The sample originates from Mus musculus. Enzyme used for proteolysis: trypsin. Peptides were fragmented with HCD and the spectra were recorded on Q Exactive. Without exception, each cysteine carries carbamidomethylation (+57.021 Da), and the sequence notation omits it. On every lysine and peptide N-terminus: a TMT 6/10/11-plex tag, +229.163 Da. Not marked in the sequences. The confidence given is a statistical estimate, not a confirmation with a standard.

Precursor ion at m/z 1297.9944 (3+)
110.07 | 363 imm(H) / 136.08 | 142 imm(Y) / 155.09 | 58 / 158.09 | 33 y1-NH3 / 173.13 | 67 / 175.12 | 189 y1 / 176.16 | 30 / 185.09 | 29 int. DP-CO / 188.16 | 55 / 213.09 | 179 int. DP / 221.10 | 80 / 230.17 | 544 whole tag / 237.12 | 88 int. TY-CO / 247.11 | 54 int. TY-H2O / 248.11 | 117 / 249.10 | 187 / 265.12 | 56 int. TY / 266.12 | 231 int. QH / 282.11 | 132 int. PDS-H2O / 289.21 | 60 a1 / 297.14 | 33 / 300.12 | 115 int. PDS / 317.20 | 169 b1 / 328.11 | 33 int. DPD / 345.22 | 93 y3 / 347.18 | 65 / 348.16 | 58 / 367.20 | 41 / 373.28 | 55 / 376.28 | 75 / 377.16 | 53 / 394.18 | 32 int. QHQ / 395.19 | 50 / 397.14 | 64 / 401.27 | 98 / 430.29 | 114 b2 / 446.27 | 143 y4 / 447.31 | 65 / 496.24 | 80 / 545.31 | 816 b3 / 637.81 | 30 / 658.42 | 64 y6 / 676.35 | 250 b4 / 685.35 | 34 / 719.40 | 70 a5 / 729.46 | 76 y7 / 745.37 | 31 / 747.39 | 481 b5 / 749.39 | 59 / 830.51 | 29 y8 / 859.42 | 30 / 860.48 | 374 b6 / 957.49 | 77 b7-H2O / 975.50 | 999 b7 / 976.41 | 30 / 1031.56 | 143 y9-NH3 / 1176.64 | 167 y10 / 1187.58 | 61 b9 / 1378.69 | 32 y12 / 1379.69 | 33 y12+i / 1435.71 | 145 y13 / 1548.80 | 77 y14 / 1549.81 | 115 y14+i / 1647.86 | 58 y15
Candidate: SLDMAIDPDSLTYTVQHQVLGSDQW[+31.9898]TALVTGLR
P(correct): 90%
Calculated mass: 3890.9563 Da | Precursor error: +1.3 ppm | Cleavages seen: 19 of 32 | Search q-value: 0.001 | Species: Mus musculus | Observed mass: 3890.961 Da